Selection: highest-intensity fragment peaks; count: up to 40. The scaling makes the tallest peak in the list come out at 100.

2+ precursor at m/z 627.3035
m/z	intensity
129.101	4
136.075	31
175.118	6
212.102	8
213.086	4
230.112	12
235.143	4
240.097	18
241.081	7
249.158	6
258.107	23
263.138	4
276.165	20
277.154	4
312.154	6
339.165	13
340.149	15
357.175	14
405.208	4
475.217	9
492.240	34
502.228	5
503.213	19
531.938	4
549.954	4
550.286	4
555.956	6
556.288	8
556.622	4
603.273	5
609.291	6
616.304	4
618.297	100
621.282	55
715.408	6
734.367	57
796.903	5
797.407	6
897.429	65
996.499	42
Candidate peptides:
1. QEVYLESETR, probability 0.99
Mods: none; Precursor error: -0.9 ppm; Share of listed intensity explained: 88%; Bond coverage: 8 of 9; Precursor neutral mass: 1252.592 Da
What each peak is: 136.075 Y immonium; 175.118 y1; 230.112 a2; 235.143 int(VY-CO); 240.097 b2-H2O; 241.081 b2-NH3; 249.158 int(YL-CO); 258.107 b2; 263.138 int(VY); 276.165 y2; 277.154 int(YL); 339.165 b3-H2O; 340.149 b3-NH3; 357.175 b3; 405.208 y3; 475.217 y4-NH3; 492.240 y4; 502.228 b4-H2O; 503.213 b4-NH3; 603.273 y5-H2O; 618.297 precursor-H2O^2; 621.282 y5; 734.367 y6; 897.429 y7; 996.499 y8

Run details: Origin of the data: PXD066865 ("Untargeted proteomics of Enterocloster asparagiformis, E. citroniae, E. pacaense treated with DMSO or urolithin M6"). Sample details: material: cell lysate; treatment: vehicle (DMSO); time: 4 h. Digestion: trypsin. Which instrument? Orbitrap Fusion.